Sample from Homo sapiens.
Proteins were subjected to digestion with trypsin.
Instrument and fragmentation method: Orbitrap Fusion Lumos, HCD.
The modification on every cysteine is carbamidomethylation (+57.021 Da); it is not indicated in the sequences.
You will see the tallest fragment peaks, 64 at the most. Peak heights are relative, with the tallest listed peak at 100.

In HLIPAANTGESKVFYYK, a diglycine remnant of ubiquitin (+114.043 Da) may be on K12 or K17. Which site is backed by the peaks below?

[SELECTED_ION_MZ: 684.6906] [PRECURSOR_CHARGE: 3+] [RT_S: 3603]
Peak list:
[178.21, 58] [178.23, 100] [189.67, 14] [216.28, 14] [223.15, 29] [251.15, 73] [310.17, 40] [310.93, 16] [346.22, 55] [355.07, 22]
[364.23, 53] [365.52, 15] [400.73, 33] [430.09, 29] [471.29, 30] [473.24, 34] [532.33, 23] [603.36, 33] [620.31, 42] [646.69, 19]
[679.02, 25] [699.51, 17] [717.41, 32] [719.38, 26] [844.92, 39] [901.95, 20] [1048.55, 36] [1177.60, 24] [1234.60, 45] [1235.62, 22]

It is on K12, making the peptide HLIPAANTGESK(gg)VFYYK. The ion evidence from y2 at 310.17, y3 at 473.24 and y4 at 620.31 matches a modified K12 and not a modification on K17.

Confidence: 0.99
Matched peaks: [(223.15, "a2"), (251.15, "b2"), (310.17, "y2"), (346.22, "b3-H2O"), (364.23, "b3"), (400.73, "b8-H2O++"), (473.24, "y3"), (532.33, "b5"), (603.36, "b6"), (620.31, "y4"), (679.02, "p-NH3+++"), (717.41, "b7"), (719.38, "y5"), (844.92, "y14++"), (1048.55, "y7"), (1177.60, "y8"), (1234.60, "y9")]